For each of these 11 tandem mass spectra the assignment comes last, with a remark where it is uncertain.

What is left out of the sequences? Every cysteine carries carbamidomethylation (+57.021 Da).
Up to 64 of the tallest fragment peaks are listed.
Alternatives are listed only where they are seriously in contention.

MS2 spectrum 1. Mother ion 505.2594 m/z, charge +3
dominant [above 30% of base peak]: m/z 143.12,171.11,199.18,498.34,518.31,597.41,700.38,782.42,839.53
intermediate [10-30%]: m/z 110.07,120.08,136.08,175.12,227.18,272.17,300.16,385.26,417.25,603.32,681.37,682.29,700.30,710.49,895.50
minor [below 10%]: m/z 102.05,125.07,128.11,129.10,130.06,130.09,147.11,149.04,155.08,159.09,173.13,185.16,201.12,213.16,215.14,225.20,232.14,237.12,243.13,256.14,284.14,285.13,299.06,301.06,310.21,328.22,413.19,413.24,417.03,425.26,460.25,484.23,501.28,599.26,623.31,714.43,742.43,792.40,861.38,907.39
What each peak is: {"y5": 700.38, "y1": 175.12, "Imm-F": 120.08, "y4": 603.32, "b6-H2O": 682.29, "b6": 700.30, "y3": 417.25, "Imm-H": 110.07, "b5": 599.26, "b2": 285.13, "Imm-W": 159.09, "Imm-E": 102.05, "b4": 484.23, "b3": 413.19}
Best candidate: HFQADTLPWIER as its M+1 isotope - 99%

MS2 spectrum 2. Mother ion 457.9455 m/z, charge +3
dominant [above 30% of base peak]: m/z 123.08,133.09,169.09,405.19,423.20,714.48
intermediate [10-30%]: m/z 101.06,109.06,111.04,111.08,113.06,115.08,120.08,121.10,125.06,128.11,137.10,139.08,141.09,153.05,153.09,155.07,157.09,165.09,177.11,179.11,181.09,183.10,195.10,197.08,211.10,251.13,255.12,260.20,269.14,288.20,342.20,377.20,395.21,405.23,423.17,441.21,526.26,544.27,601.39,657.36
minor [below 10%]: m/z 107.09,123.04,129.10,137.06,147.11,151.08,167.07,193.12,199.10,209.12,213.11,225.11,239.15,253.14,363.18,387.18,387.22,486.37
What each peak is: {"y6": 714.48, "y5": 601.39, "b5": 544.27, "y2": 260.20, "b6": 657.36, "b5-H2O": 526.26, "y4": 486.37, "y1": 147.11, "y1-H2O": 129.10}
Best candidate: KEAQSLLDLIIK as its M+1 isotope - 80%; alternatively something else - 20%

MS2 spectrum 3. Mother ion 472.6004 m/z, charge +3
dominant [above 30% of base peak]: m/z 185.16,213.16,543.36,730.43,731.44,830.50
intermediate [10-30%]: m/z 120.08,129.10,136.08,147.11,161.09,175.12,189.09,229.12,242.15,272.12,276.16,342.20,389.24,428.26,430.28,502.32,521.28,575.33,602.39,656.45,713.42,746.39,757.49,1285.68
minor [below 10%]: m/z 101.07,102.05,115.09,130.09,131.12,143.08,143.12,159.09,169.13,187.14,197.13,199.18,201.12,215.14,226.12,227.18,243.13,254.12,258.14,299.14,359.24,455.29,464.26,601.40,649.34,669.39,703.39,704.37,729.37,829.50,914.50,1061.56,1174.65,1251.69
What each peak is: {"Imm-F": 120.08, "y7": 746.39, "y1": 175.12, "y5": 521.28, "b2": 258.14, "b6": 669.39, "y7-NH3": 729.37, "y6": 649.34, "y4": 464.26, "Imm-E": 102.05, "Imm-Q": 101.07}
Best candidate: KEGLQLPQGFAAR as its M+1 isotope - 90%; alternatively ELKGQLEDLLEK as its M+1 isotope - 5%

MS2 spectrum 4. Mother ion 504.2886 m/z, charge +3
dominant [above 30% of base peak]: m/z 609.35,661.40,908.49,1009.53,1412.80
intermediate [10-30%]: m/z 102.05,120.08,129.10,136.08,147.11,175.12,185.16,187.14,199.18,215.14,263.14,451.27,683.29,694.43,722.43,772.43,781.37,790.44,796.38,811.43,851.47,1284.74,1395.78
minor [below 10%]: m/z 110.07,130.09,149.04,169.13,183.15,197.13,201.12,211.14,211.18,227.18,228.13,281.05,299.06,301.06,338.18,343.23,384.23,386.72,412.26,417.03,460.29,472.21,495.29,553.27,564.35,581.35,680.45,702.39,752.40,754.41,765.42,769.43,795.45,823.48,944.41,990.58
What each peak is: no ion series assigned
Best candidate: unassigned

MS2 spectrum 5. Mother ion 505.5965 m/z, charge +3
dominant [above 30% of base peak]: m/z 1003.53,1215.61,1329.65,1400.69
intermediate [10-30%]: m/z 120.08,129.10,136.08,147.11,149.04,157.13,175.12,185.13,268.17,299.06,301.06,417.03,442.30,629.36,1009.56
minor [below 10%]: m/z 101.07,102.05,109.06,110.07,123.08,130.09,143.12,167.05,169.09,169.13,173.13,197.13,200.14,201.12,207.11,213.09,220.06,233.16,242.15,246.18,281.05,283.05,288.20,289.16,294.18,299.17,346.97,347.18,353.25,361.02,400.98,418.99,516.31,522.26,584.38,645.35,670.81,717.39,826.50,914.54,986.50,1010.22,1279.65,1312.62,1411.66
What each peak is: {"y8": 1003.53, "y11": 1329.65, "y10": 1215.61, "y12": 1400.69, "a2": 157.13, "Imm-F": 120.08, "b2": 185.13, "y1": 175.12, "y8-NH3": 986.50, "y11-NH3": 1312.62, "internal PD": 213.09, "b3": 299.17, "Imm-E": 102.05, "y4": 522.26}
Best candidate: LANPDPLRDFAER as its M+1 isotope - 95%

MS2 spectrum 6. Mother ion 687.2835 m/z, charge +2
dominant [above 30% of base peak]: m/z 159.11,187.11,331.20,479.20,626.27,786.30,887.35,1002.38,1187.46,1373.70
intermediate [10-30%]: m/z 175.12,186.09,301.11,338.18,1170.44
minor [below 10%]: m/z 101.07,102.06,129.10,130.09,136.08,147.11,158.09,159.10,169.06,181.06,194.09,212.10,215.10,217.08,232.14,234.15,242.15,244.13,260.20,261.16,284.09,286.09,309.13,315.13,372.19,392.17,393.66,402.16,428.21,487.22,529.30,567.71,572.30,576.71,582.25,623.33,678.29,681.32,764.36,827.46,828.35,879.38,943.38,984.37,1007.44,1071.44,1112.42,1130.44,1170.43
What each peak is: {"y10": 1187.46, "a2": 159.11, "y8": 1002.38, "y7": 887.35, "y6": 786.30, "b2": 187.11, "y5": 626.27, "y4": 479.20, "y1": 175.12, "internal GQ": 186.09, "internal GQD": 301.11, "y9-H2O": 1112.42, "y9": 1130.44, "y3": 392.17, "y2": 232.14, "y8-H2O": 984.37, "y10-NH3": 1170.43, "internal GQDT": 402.16, "b4": 372.19, "b5": 487.22, "b3": 244.13, "Imm-Q": 101.07, "y1-NH3": 158.09, "y6++": 393.66, "internal DT": 217.08}
Best candidate: SVGQDTCFSCGR - 99%

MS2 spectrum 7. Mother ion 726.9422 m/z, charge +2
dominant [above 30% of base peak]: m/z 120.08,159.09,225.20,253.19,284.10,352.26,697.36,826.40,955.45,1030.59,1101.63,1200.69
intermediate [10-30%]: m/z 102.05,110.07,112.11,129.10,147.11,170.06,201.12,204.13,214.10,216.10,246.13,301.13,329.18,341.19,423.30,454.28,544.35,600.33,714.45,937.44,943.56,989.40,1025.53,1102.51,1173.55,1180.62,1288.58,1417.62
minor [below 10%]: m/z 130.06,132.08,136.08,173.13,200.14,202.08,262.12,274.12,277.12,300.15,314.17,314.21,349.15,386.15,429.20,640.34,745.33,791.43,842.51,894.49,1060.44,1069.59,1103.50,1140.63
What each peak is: {"b2": 253.19, "a2": 225.20, "y12": 1200.69, "y11": 1101.63, "y10": 1030.59, "b3": 352.26, "y2": 204.13, "a1": 112.11, "b4": 423.30, "y1-H2O": 129.10, "y1": 147.11, "y9": 943.56, "y7": 714.45, "y5": 544.35, "y8": 842.51}
Best candidate: [Delta:H(2)C(2)]-LLVASTQAVNLIGK - 80%; alternatively something else - 20%

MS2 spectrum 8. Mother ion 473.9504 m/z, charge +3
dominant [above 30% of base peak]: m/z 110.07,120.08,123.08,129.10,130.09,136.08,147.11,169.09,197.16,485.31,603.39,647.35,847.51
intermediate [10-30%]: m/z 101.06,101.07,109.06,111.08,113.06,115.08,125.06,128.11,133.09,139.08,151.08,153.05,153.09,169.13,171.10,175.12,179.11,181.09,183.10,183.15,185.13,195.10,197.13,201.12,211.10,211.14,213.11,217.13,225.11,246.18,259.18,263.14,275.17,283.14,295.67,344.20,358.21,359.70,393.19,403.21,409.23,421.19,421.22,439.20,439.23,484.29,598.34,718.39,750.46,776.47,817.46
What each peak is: {"Imm-F": 120.08, "y1-H2O": 129.10, "y1": 147.11, "y5": 603.39, "a2": 197.16, "b6": 647.35, "Imm-H": 110.07, "y1-NH3": 130.09, "b8": 817.46, "y3++": 197.13, "b7++": 359.70, "internal PIF": 358.21, "b8++": 409.23, "b7": 718.39, "y11++": 598.34, "y9++": 484.29, "y2": 246.18, "b5++": 295.67}
Best candidate: [Delta:H(2)C(2)]-VVIDHGAVPIFVK - 90%

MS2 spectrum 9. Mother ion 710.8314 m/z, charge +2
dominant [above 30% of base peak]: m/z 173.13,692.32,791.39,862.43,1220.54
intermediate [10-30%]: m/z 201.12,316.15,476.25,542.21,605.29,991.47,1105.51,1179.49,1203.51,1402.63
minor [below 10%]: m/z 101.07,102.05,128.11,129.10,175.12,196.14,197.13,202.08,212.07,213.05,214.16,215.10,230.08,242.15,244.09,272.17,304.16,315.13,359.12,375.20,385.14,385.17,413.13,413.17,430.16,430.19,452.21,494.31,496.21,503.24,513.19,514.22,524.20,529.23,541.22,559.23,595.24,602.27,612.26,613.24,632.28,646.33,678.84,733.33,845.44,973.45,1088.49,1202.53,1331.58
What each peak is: no ion series assigned
Best candidate: none found

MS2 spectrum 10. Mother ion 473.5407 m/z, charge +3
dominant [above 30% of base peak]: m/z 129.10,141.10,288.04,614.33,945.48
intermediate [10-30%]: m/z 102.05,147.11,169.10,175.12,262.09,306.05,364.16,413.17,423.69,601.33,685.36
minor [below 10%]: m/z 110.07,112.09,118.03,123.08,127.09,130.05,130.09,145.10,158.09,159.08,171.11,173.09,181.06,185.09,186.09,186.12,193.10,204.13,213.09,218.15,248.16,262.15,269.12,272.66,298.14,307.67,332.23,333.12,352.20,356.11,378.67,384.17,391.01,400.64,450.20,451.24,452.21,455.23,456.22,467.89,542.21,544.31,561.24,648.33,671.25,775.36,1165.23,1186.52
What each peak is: {"y1-H2O": 129.10, "a2": 141.10, "b2": 169.10, "y6": 601.33, "y1": 147.11, "Imm-E": 102.05, "b4": 413.17, "b5": 542.21, "y1-NH3": 130.09, "prec-CH4SO+++": 452.21, "y3": 332.23, "b3": 298.14, "y5++": 272.66, "y11-CH4SO": 1186.52, "b6": 671.25, "y5": 544.31, "y10++": 561.24}
Best candidate: [Delta:H(2)C(2)]-AAEDEEM[Oxidation]GPDGKK - 85%; alternatively something else - 15%

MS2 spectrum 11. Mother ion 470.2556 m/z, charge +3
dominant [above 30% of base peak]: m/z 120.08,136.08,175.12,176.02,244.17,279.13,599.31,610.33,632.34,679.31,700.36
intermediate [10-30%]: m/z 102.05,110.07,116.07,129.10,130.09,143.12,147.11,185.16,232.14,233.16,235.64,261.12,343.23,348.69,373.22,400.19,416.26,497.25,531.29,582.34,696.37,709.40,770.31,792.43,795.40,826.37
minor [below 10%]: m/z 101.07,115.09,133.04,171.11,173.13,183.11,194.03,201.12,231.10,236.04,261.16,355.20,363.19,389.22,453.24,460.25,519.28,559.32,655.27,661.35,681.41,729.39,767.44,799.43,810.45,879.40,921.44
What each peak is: no ion series assigned
Best candidate: unassigned

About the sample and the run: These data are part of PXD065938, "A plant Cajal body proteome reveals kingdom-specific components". The sample originates from Nicotiana benthamiana. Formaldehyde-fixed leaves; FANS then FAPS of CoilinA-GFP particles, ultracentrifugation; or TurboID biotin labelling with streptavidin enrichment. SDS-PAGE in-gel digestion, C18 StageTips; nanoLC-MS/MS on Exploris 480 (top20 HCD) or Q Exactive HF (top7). The protease here was trypsin. Note that fragments of known charge are reported as if singly charged.